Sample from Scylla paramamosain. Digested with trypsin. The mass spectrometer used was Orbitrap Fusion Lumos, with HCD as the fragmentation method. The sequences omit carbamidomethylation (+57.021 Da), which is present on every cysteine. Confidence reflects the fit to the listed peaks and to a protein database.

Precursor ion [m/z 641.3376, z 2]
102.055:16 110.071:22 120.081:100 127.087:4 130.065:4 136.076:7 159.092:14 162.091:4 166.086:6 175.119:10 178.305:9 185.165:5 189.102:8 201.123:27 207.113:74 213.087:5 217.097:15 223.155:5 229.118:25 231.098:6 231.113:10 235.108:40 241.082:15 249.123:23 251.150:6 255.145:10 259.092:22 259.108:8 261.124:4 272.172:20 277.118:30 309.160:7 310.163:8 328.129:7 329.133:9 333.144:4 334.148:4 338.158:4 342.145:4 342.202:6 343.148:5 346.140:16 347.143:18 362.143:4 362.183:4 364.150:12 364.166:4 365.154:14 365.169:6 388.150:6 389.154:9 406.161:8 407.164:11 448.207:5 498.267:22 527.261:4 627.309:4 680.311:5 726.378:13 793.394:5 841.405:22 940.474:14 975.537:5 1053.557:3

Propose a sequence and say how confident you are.
DLLVDVEPEPR
Conf.: firm, 99%

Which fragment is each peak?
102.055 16 immonium E
110.071 22 none
120.081 100 none
127.087 4 none
130.065 4 none
136.076 7 none
159.092 14 none
162.091 4 none
166.086 6 none
175.119 10 y1
178.305 9 none
185.165 5 none
189.102 8 none
201.123 27 a2
207.113 74 none
213.087 5 none
217.097 15 none
223.155 5 none
229.118 25 b2
231.098 6 none
231.113 10 none
235.108 40 none
241.082 15 none
249.123 23 none
251.150 6 none
255.145 10 y2-17
259.092 22 none
259.108 8 none
261.124 4 none
272.172 20 y2
277.118 30 none
309.160 7 none
310.163 8 none
328.129 7 none
329.133 9 none
333.144 4 none
334.148 4 none
338.158 4 none
342.145 4 none
342.202 6 b3
343.148 5 none
346.140 16 none
347.143 18 none
362.143 4 none
362.183 4 none
364.150 12 none
364.166 4 none
365.154 14 none
365.169 6 none
388.150 6 none
389.154 9 none
406.161 8 none
407.164 11 none
448.207 5 none
498.267 22 y4
527.261 4 none
627.309 4 y5
680.311 5 none
726.378 13 y6
793.394 5 none
841.405 22 y7
940.474 14 y8
975.537 5 none
1053.557 3 y9

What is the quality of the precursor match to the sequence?
Calculated m/z: 641.3379; error: -0.5 ppm.

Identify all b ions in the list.
b2 and b3.

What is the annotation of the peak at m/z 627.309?
The peak at m/z 627.309 is the ion y5, which here means the last 5 residues (EPEPR), charge 1+.

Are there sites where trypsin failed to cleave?
None.